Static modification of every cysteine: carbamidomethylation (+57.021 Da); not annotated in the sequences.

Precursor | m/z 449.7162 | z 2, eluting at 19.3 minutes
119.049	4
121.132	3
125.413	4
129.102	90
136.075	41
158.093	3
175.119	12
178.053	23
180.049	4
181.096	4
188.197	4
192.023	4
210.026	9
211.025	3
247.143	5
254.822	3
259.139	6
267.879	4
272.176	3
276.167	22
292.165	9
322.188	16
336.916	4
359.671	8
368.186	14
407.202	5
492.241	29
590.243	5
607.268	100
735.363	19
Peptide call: YKDSETR - 0.99
Theoretical neutral mass: 897.4192 Da | Matched intensity: 58% | Cleavages seen: 5 of 6 | Source protein: Protein disulfide isomerase CRELD1 (CRELD1, Q96HD1) | Organism: Homo sapiens | Measured neutral mass: 897.418 Da | Residues the ladder does not order: S4-E5
Assigned peaks:
y1 175.119
y2 276.167
y4 492.241
y5 607.268
y6 735.363
y6^2+ 368.186
b2 292.165
y1-NH3 158.093
y2-NH3 259.139
y5-NH3 590.243
y6-NH3^2+ 359.671
imm Y 136.075

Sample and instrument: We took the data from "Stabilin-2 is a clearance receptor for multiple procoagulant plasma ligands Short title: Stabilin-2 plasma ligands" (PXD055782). The sample material stems from Homo sapiens. Recorded for this sample: material: cultured cells incubated with human plasma; treatment: human plasma and biotin (TurboID proximity labeling); extract: streptavidin pull-down of biotinylated proteins. Enzymatic digestion was performed using trypsin. The instrument was Q Exactive, and the fragmentation method was HCD.